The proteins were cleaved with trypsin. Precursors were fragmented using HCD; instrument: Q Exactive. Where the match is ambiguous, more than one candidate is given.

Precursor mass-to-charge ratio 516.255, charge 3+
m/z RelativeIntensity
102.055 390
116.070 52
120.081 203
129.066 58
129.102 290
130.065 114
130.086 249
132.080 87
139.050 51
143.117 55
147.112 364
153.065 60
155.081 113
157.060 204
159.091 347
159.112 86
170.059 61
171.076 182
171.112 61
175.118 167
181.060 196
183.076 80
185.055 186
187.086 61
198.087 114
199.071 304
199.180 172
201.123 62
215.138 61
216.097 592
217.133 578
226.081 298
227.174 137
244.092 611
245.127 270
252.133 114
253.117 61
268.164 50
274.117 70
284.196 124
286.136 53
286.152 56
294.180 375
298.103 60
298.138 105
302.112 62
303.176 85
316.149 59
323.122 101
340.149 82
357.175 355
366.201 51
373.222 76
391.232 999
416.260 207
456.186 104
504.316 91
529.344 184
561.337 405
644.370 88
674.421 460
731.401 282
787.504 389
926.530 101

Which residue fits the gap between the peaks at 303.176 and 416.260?
Spacing 113.084 -> leucine or isoleucine (L/I), residue mass 113.084.

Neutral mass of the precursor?
In daltons, 1545.743, from (m/z − 1.00728) × 3.

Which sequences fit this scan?
EADWQSVSDIIQR
Certainty: 99%
Lower-ranked matches: none close

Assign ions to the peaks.
* 175.12 = y1
* 303.18 = y2
* 416.26 = y3
* 529.34 = y4
* 644.37 = y5
* 731.40 = y6
* 366.20 = y6^2+
* 286.15 = y2-17
* 183.08 = b2-18
* 298.10 = b3-18
* 102.06 = a1
* 159.09 = imm(W)
Likely also present: NELLGLPFK, 2+, precursor 515.80. Ions: y1 147.11, b2 244.09, y2 294.18, b3 357.18, y3 391.23, y4 504.32, y5 561.34, y6 674.42, y7 787.50